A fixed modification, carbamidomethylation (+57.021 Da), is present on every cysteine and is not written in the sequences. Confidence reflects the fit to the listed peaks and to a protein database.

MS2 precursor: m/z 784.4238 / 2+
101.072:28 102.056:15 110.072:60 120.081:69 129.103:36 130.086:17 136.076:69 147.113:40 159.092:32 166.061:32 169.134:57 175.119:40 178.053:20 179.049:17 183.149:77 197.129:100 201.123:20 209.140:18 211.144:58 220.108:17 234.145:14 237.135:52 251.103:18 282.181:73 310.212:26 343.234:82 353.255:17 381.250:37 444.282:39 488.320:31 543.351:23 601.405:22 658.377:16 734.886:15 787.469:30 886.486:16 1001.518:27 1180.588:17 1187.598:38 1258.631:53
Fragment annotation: y1 (147.113) | y3 (343.234) | y4 (444.282) | y5 (543.351) | y6 (658.377) | y8 (886.486) | y9 (1001.518) | y10 (1187.598) | y11 (1258.631) | y13 2+ (734.886) | b2 (197.129) | b3 (310.212) | b4 (381.250) | y1-H2O (129.103) | y1-NH3 (130.086) | a2 (169.134) | a4 (353.255) | int PI-CO (183.149) | int VT (201.123) | int PI (211.144) | int PIA (282.181) | immonium E (102.056) | immonium W (159.092)
Possible peptides:
* VPIAWDEVDVTPVK - 99%
PTMs: none | Molecular formula: C73H114N16O22 | Cleavages seen: 11 of 13 | Measured neutral mass: 1566.833 Da | Order not shown by the fragments: E7-V8, P12-V13

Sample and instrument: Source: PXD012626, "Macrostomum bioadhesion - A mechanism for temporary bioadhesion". Source species: Macrostomum lignano. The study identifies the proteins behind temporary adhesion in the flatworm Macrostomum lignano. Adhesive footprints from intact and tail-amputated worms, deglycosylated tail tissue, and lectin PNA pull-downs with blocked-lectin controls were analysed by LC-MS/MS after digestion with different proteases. Enzyme used for proteolysis: trypsin. Spectra from Q Exactive, fragmentation method HCD.